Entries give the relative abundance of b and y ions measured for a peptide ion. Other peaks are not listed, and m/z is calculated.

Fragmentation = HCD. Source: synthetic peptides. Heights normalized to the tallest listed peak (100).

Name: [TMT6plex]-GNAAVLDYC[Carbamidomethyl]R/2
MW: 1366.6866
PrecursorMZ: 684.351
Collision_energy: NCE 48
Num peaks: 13
175.119 100 y1+
287.192 19 b1+
335.150 11 y2+
401.235 36 b2+
472.272 60 b3+
498.213 87 y3+
543.309 84 b4+
613.240 3 y4+
642.377 30 b5+
726.324 3 y5+
755.461 5 b6+
825.392 2 y6+
870.488 13 b7+

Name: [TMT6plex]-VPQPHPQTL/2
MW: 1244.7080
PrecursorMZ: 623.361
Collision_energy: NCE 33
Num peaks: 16
132.102 2 y1+
233.150 3 y2+
329.239 65 b1+
361.208 5 y3+
394.734 40 b5++
426.291 2 b2+
443.261 8 b6++
458.261 100 y4+
507.290 60 b7++
554.350 46 b3+
557.814 19 b8++
595.320 2 y5+
651.403 4 b4+
692.373 9 y6+
788.462 88 b5+
917.484 14 y8+

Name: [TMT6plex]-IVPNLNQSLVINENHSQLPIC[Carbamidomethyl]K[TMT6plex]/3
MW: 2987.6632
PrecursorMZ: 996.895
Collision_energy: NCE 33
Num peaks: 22
343.254 35 b1+
376.276 47 y1+
442.323 59 b2+
536.306 18 y2+
606.342 6 y8++
653.418 6 b4+
746.443 100 y4+
766.502 12 b5+
784.906 12 y11++
841.448 6 y12++
859.527 29 y5+
880.545 6 b6+
958.034 12 b15++
1001.550 12 b16++
1065.579 18 b17++
1074.618 24 y7+
1095.636 6 b8+
1122.121 12 b18++
1208.720 6 b9+
1274.181 12 y20++
1307.788 6 b10+
1325.720 6 y9+

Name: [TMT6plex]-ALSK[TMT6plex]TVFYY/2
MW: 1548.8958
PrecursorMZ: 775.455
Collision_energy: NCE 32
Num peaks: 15
301.207 11 b1+
345.145 4 y2+
414.291 8 b2+
429.794 6 b4++
480.318 24 b5++
501.323 4 b3+
529.852 68 b6++
603.387 100 b7++
684.918 61 b8++
858.581 3 b4+
959.629 4 b5+
1058.697 5 b6+
1136.619 9 y7+
1205.766 4 b7+
1249.703 8 y8+

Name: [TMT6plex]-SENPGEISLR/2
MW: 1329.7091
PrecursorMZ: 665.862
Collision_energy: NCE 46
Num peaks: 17
175.119 90 y1+
288.203 14 y2+
317.202 32 b1+
375.235 12 y3+
446.245 49 b2+
488.319 29 y4+
560.288 100 b3+
617.362 3 y5+
657.341 8 b4+
674.383 5 y6+
714.362 30 b5+
771.436 22 y7+
843.405 38 b6+
885.479 10 y8+
956.489 3 b7+
1014.521 3 y9+
1043.521 1 b8+

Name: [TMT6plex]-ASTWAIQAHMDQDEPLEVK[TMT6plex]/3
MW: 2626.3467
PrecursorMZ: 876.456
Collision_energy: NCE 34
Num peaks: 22
301.207 13 b1+
376.276 100 y1+
475.344 52 y2+
489.287 12 b3+
529.800 13 y7++
598.325 37 b9++
604.387 24 y3+
663.845 11 b10++
675.366 21 b4+
721.358 41 b11++
746.403 61 b5+
785.393 33 y11++
814.524 92 y5+
820.911 9 y12++
842.901 44 b13++
859.488 56 b6+
907.422 31 b14++
943.566 22 y6+
987.546 26 b7+
1058.583 45 b8+
1301.679 21 y9+
1432.719 10 y10+

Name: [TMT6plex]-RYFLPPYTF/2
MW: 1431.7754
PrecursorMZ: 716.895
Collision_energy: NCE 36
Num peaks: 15
166.086 10 y1+
267.134 14 y2+
386.271 5 b1+
405.247 18 b4++
453.774 100 b5++
502.300 49 b6++
527.250 5 y4+
549.335 4 b2+
583.832 19 b7++
624.303 28 y5+
634.355 6 b8++
696.403 17 b3+
809.487 35 b4+
906.540 2 b5+
1166.656 6 b7+

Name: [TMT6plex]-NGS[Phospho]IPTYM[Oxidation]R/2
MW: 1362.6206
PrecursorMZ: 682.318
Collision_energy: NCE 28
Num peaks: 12
175.119 35 y1+
322.154 7 y2+
344.213 16 b1+
401.235 12 b2+
485.218 6 y3+
568.233 11 b3+
681.317 12 b4+
683.318 100 y5+
796.402 44 y6+
879.417 3 b6+
1042.481 4 b7+
1189.516 4 b8+

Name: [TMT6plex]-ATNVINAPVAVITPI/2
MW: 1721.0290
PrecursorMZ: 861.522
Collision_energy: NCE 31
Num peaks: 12
132.102 3 y1+
229.155 95 y2+
330.202 25 y3+
615.366 14 b4+
728.450 24 b5+
842.493 22 b6+
913.530 100 b7+
1109.652 9 b9+
1180.689 16 b10+
1279.757 15 b11+
1392.841 9 b12+
1493.889 10 b13+

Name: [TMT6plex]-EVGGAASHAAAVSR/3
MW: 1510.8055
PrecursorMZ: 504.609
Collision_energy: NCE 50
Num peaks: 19
175.119 38 y1+
262.151 9 y2+
356.198 6 y7++
359.213 53 b1+
361.219 9 y3+
432.257 24 y4+
458.281 25 b2+
469.748 5 b8++
503.294 71 y5+
505.267 7 b9++
515.303 24 b3+
540.785 4 b10++
572.324 83 b4+
574.331 90 y6+
643.361 100 b5+
711.390 14 y7+
714.398 64 b6+
798.422 12 y8+
801.430 43 b7+

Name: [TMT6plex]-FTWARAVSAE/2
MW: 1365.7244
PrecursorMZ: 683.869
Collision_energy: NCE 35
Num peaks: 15
148.060 49 y1+
219.098 34 y2+
306.130 11 y3+
377.239 82 b1+
446.256 86 b5++
478.286 47 b2+
481.774 21 b6++
531.308 34 b7++
574.824 67 b8++
610.343 44 b9++
664.366 54 b3+
703.373 36 y7+
735.403 39 b4+
889.453 36 y8+
990.500 100 y9+

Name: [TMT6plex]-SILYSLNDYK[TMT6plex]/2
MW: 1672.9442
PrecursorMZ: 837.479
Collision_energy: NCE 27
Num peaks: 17
317.202 16 b1+
376.276 17 y1+
430.286 29 b2+
539.339 100 y2+
543.370 42 b3+
654.366 5 y3+
706.434 27 b4+
768.409 18 y4+
793.466 16 b5+
881.493 11 y5+
906.550 10 b6+
968.525 24 y6+
1131.588 20 y7+
1135.620 41 b8+
1244.672 13 y8+
1298.683 3 b9+
1357.756 5 y9+

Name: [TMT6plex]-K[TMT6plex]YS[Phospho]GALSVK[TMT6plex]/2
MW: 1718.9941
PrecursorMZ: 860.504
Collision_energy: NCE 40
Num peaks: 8
376.276 100 y1+
475.344 25 y2+
562.376 36 y3+
587.428 68 b1+
675.460 18 y4+
746.497 7 y5+
750.491 17 b2+
803.519 15 y6+

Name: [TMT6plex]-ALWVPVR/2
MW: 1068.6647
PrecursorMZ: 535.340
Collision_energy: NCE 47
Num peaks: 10
175.119 100 y1+
274.187 2 y2+
301.207 57 b1+
371.240 30 y3+
414.291 90 b2+
470.309 8 y4+
600.371 80 b3+
656.388 10 y5+
699.439 29 b4+
769.472 7 y6+